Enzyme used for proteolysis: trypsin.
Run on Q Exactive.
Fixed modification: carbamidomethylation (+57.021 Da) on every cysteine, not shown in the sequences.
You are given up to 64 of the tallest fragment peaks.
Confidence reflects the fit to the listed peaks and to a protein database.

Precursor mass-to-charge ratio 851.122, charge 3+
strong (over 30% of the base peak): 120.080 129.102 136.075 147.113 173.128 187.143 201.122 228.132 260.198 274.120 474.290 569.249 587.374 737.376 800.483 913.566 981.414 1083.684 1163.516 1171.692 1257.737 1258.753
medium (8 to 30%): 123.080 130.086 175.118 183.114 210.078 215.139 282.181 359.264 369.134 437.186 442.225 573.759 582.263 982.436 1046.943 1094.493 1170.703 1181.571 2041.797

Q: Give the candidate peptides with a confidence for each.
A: SIAHCPNSNLSLSSGLLNVLDVLK [very high, 99%]

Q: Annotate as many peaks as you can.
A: 129.102 (y1-H2O) | 130.086 (y1-NH3) | 147.113 (y1) | 173.128 (a2) | 183.114 (b2-H2O) | 201.122 (b2) | 228.132 (internal NL) | 260.198 (y2) | 359.264 (y3) | 369.134 (internal AHC) | 442.225 (internal NVLD) | 474.290 (y4) | 569.249 (b5) | 582.263 (b11-H2O^2) | 587.374 (y5) | 800.483 (y7) | 913.566 (y8) | 981.414 (b9) | 1083.684 (y10) | 1094.493 (b10) | 1163.516 (b11-H2O) | 1170.703 (y11) | 1257.737 (y12)

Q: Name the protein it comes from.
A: Guanine deaminase (Gda, Q9WTT6), residues 297 to 320.

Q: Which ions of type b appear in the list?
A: b2, b5, b9 and b10.

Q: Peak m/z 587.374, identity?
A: Peak at m/z 587.374, assigned y5: the last 5 residues (LDVLK), charge 1+.